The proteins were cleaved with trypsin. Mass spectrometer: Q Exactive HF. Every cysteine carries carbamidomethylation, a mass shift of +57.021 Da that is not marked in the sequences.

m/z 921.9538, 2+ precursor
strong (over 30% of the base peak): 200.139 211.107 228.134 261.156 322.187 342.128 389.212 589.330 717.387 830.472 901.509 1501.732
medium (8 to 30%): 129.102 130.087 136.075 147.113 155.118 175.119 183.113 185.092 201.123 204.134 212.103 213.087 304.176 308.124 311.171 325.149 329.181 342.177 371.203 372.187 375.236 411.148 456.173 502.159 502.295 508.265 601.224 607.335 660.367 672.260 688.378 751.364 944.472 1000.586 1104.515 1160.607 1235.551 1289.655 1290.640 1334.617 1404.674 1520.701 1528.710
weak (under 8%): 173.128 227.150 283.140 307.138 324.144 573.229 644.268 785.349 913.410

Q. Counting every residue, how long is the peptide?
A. Peptide length = 18 residues.

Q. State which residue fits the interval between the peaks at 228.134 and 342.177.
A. The step is 114.043; asparagine (N) has residue mass 114.043 and matches it.

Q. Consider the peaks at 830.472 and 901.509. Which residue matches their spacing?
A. A gap of 71.037 fits alanine (A), residue mass 71.037.

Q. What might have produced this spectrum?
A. NLNPDECVALGASIQGGK (0.99)

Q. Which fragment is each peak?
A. 147.113 y1 | 204.134 y2 | 261.156 y3 | 389.212 y4 | 502.295 y5 | 589.330 y6 | 660.367 y7 | 717.387 y8 | 830.472 y9 | 901.509 y10 | 1000.586 y11 | 1160.607 y12 | 1289.655 y13 | 1404.674 y14 | 1501.732 y15 | 751.364 y15 2+ | 228.134 b2 | 342.177 b3 | 129.102 y1-H2O | 130.087 y1-NH3 | 371.203 y4-H2O | 372.187 y4-NH3 | 211.107 b2-NH3 | 325.149 b3-NH3 | 200.139 a2 | 173.128 int. SI-CO | 183.113 int. SI-H2O | 185.092 int. PD-CO | 201.123 int. SI | 212.103 int. NP | 213.087 int. PD | 311.171 int. SIQ-H2O | 329.181 int. SIQ | 342.128 int. PDE | 456.173 int. NPDE | 502.159 int. PDEC | 601.224 int. PDECV | 672.260 int. PDECVA

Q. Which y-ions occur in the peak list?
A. y1, y2, y3, y4, y5, y6, y7, y8, y9, y10, y11, y12, y13, y14 and y15.